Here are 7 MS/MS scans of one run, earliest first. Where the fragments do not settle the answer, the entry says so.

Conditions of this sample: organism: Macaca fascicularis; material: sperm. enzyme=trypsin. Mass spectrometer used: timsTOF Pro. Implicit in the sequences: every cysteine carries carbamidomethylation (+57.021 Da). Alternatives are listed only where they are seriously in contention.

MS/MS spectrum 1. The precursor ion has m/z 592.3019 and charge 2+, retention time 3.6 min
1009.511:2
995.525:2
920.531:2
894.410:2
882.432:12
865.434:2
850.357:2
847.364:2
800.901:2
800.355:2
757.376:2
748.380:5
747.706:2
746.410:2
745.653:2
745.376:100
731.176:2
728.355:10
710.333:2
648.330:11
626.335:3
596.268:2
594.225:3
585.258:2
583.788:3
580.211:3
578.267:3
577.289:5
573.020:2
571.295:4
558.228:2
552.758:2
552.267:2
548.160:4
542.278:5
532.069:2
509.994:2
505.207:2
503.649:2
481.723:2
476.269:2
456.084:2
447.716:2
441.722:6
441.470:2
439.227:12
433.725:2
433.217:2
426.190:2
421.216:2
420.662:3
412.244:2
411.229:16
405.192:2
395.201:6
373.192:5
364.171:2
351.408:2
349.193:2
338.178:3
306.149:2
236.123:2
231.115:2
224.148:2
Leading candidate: TSLHPAHQHR - 99%
Measured neutral mass: 1182.589 Da
Specificity: one end was not made by the enzyme
Explained peaks:
1009.511:2 = b9
995.525:2 = y8
920.531:2 = ?
894.410:2 = ?
882.432:12 = y7
865.434:2 = ?
850.357:2 = ?
847.364:2 = ?
800.901:2 = ?
800.355:2 = ?
757.376:2 = ?
748.380:5 = ?
747.706:2 = ?
746.410:2 = ?
745.653:2 = ?
745.376:100 = y6
731.176:2 = ?
728.355:10 = y6-NH3
710.333:2 = ?
648.330:11 = y5
626.335:3 = ?
596.268:2 = ?
594.225:3 = ?
585.258:2 = ?
583.788:3 = prec-NH3++
580.211:3 = ?
578.267:3 = ?
577.289:5 = y4
573.020:2 = ?
571.295:4 = ?
558.228:2 = ?
552.758:2 = ?
552.267:2 = ?
548.160:4 = ?
542.278:5 = ?
532.069:2 = ?
509.994:2 = ?
505.207:2 = ?
503.649:2 = ?
481.723:2 = ?
476.269:2 = ?
456.084:2 = ?
447.716:2 = ?
441.722:6 = y7++
441.470:2 = ?
439.227:12 = b4
433.725:2 = ?
433.217:2 = y7-NH3++
426.190:2 = ?
421.216:2 = b4-H2O
420.662:3 = ?
412.244:2 = ?
411.229:16 = a4
405.192:2 = ?
395.201:6 = ?
373.192:5 = y6++
364.171:2 = ?
351.408:2 = ?
349.193:2 = ?
338.178:3 = int. SLH
306.149:2 = ?
236.123:2 = ?
231.115:2 = ?
224.148:2 = ?

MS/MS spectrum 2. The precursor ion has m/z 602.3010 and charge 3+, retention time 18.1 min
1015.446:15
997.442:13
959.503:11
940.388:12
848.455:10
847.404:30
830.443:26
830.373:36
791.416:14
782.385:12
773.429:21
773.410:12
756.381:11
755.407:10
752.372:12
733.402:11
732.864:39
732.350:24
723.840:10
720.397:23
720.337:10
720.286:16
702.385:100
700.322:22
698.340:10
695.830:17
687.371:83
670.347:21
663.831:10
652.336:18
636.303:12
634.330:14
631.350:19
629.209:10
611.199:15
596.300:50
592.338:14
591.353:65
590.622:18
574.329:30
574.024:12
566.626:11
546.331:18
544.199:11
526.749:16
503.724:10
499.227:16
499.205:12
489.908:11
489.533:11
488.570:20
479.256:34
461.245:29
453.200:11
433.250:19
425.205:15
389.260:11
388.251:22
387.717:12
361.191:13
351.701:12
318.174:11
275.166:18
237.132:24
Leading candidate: unidentified
Measured neutral mass: 1803.881 Da

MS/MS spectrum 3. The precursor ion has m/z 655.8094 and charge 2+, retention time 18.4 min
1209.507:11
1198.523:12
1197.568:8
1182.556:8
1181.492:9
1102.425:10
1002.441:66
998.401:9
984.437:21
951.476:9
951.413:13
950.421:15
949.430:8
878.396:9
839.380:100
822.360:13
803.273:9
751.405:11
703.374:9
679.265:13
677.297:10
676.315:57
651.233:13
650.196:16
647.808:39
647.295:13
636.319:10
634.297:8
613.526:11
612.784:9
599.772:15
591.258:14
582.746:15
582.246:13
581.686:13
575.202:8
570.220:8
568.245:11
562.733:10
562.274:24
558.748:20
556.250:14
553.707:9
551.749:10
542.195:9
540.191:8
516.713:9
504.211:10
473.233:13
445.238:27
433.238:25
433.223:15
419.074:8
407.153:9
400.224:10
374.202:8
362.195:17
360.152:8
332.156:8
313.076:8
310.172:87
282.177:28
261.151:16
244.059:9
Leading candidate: unknown
Measured neutral mass: 1309.604 Da

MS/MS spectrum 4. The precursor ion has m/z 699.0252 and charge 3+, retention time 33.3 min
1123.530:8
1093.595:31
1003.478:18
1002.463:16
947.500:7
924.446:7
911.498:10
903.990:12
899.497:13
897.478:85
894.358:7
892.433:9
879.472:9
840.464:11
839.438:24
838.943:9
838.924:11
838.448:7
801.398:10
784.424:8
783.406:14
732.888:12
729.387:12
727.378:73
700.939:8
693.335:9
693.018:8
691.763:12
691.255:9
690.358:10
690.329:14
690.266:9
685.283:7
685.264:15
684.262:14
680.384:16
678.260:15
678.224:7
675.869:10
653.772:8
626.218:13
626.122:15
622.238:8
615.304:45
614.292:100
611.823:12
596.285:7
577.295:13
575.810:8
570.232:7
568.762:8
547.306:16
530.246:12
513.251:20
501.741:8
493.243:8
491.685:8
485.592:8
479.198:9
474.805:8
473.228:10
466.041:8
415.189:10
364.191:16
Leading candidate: NSSLQTNKEPVGILTSNHR - 99%
Measured neutral mass: 2094.054 Da
Specificity: one end was not made by the enzyme
Explained peaks:
1123.530:8 = ?
1093.595:31 = y10
1003.478:18 = ?
1002.463:16 = b9
947.500:7 = y17++
924.446:7 = ?
911.498:10 = ?
903.990:12 = y16++
899.497:13 = ?
897.478:85 = y8
894.358:7 = ?
892.433:9 = ?
879.472:9 = y8-H2O
840.464:11 = y7
839.438:24 = ?
838.943:9 = y15-H2O++ 13C
838.924:11 = y15-NH3++
838.448:7 = y15-H2O++
801.398:10 = ?
784.424:8 = ?
783.406:14 = b15-NH3++
732.888:12 = y13++
729.387:12 = ?
727.378:73 = y6
700.939:8 = ?
693.335:9 = ?
693.018:8 = prec-H2O+++
691.763:12 = ?
691.255:9 = ?
690.358:10 = ?
690.329:14 = ?
690.266:9 = ?
685.283:7 = ?
685.264:15 = ?
684.262:14 = ?
680.384:16 = ?
678.260:15 = ?
678.224:7 = ?
675.869:10 = y12++
653.772:8 = ?
626.218:13 = ?
626.122:15 = ?
622.238:8 = ?
615.304:45 = ?
614.292:100 = y5
611.823:12 = y11++
596.285:7 = y5-H2O
577.295:13 = ?
575.810:8 = ?
570.232:7 = ?
568.762:8 = ?
547.306:16 = y10++
530.246:12 = b5
513.251:20 = y4
501.741:8 = b9++
493.243:8 = ?
491.685:8 = ?
485.592:8 = ?
479.198:9 = ?
474.805:8 = ?
473.228:10 = int. TNKE
466.041:8 = ?
415.189:10 = ?
364.191:16 = y6++

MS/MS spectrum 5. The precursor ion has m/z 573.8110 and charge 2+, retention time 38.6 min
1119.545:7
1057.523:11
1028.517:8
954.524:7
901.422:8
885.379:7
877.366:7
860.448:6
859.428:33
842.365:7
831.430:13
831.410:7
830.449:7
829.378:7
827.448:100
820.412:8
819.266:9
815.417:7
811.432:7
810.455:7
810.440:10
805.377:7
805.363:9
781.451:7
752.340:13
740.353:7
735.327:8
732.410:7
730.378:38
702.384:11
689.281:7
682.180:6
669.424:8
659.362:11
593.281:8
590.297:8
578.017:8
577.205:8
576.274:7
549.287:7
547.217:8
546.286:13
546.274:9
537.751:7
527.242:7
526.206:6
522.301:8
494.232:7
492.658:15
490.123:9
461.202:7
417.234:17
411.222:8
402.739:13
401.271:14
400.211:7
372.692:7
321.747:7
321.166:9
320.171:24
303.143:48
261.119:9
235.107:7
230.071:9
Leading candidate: YRPALEELR - 99%
Measured neutral mass: 1145.607 Da
Specificity: one end was not made by the enzyme
Explained peaks:
1119.545:7 = ?
1057.523:11 = ?
1028.517:8 = ?
954.524:7 = ?
901.422:8 = ?
885.379:7 = ?
877.366:7 = ?
860.448:6 = ?
859.428:33 = b7
842.365:7 = ?
831.430:13 = a7
831.410:7 = ?
830.449:7 = ?
829.378:7 = ?
827.448:100 = y7
820.412:8 = ?
819.266:9 = ?
815.417:7 = ?
811.432:7 = ?
810.455:7 = ?
810.440:10 = y7-NH3
805.377:7 = ?
805.363:9 = ?
781.451:7 = ?
752.340:13 = ?
740.353:7 = ?
735.327:8 = ?
732.410:7 = ?
730.378:38 = b6
702.384:11 = a6
689.281:7 = ?
682.180:6 = ?
669.424:8 = ?
659.362:11 = y5
593.281:8 = ?
590.297:8 = ?
578.017:8 = ?
577.205:8 = ?
576.274:7 = ?
549.287:7 = ?
547.217:8 = ?
546.286:13 = y4
546.274:9 = ?
537.751:7 = ?
527.242:7 = ?
526.206:6 = ?
522.301:8 = ?
494.232:7 = ?
492.658:15 = ?
490.123:9 = ?
461.202:7 = ?
417.234:17 = y3
411.222:8 = int. PALE
402.739:13 = ?
401.271:14 = ?
400.211:7 = y3-NH3
372.692:7 = ?
321.747:7 = ?
321.166:9 = ?
320.171:24 = b2
303.143:48 = b2-NH3
261.119:9 = ?
235.107:7 = ?
230.071:9 = ?

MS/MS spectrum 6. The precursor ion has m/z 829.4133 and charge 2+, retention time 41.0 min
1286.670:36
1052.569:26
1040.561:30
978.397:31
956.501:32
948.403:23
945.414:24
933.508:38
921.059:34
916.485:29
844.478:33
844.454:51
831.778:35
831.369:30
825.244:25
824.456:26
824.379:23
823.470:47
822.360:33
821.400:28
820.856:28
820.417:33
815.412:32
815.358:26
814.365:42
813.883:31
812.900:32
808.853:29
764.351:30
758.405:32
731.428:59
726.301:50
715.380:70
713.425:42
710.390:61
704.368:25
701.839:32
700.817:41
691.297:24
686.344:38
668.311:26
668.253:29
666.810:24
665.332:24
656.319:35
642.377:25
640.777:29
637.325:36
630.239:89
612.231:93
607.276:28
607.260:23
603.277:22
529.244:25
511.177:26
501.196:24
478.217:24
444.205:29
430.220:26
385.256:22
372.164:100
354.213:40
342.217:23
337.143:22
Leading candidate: FSHEEIAMAT(-h2o)VTALR - 20% or FSHEEIAMATVT(-h2o)ALR - 20%
Measured neutral mass: 1656.812 Da
Explained peaks, taking the likeliest candidate:
1286.670:36 = y12
1052.569:26 = ?
1040.561:30 = ?
978.397:31 = ?
956.501:32 = ?
948.403:23 = ?
945.414:24 = b8
933.508:38 = ?
921.059:34 = ?
916.485:29 = ?
844.478:33 = y8
844.454:51 = ?
831.778:35 = ?
831.369:30 = ?
825.244:25 = ?
824.456:26 = ?
824.379:23 = ?
823.470:47 = ?
822.360:33 = ?
821.400:28 = ?
820.856:28 = ?
820.417:33 = prec-H2O++
815.412:32 = ?
815.358:26 = ?
814.365:42 = b7
813.883:31 = ?
812.900:32 = ?
808.853:29 = ?
764.351:30 = ?
758.405:32 = ?
731.428:59 = ?
726.301:50 = ?
715.380:70 = ?
713.425:42 = y7
710.390:61 = ?
704.368:25 = ?
701.839:32 = ?
700.817:41 = ?
691.297:24 = ?
686.344:38 = ?
668.311:26 = ?
668.253:29 = ?
666.810:24 = ?
665.332:24 = ?
656.319:35 = ?
642.377:25 = ?
640.777:29 = ?
637.325:36 = ?
630.239:89 = b5
612.231:93 = b5-H2O
607.276:28 = ?
607.260:23 = ?
603.277:22 = ?
529.244:25 = ?
511.177:26 = ?
501.196:24 = ?
478.217:24 = ?
444.205:29 = ?
430.220:26 = ?
385.256:22 = ?
372.164:100 = b3
354.213:40 = ?
342.217:23 = y3-NH3
337.143:22 = ?

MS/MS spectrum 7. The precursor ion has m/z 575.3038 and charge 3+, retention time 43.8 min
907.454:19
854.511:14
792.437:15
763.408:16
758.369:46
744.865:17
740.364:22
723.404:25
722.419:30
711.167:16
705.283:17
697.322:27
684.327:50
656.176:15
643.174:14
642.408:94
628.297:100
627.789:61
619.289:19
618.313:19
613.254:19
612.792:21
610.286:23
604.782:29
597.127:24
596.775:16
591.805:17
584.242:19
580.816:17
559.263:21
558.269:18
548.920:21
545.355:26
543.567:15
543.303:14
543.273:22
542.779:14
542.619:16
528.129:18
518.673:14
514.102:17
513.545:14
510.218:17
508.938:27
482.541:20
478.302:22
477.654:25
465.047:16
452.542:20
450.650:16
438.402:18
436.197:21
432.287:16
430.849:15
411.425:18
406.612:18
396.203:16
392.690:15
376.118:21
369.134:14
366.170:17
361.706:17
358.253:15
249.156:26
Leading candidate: VTGHYISPFHDIPLK - 55%
Measured neutral mass: 1722.890 Da
Explained peaks:
907.454:19 = ?
854.511:14 = ?
792.437:15 = ?
763.408:16 = ?
758.369:46 = b7
744.865:17 = ?
740.364:22 = b7-H2O
723.404:25 = ?
722.419:30 = ?
711.167:16 = ?
705.283:17 = ?
697.322:27 = ?
684.327:50 = b12++
656.176:15 = ?
643.174:14 = ?
642.408:94 = ?
628.297:100 = ?
627.789:61 = b11++
619.289:19 = ?
618.313:19 = ?
613.254:19 = ?
612.792:21 = ?
610.286:23 = ?
604.782:29 = ?
597.127:24 = ?
596.775:16 = ?
591.805:17 = ?
584.242:19 = ?
580.816:17 = ?
559.263:21 = ?
558.269:18 = ?
548.920:21 = ?
545.355:26 = ?
543.567:15 = ?
543.303:14 = ?
543.273:22 = ?
542.779:14 = ?
542.619:16 = ?
528.129:18 = ?
518.673:14 = ?
514.102:17 = ?
513.545:14 = ?
510.218:17 = ?
508.938:27 = ?
482.541:20 = ?
478.302:22 = ?
477.654:25 = ?
465.047:16 = ?
452.542:20 = ?
450.650:16 = ?
438.402:18 = ?
436.197:21 = ?
432.287:16 = ?
430.849:15 = ?
411.425:18 = ?
406.612:18 = ?
396.203:16 = ?
392.690:15 = ?
376.118:21 = ?
369.134:14 = ?
366.170:17 = ?
361.706:17 = y6++
358.253:15 = ?
249.156:26 = ?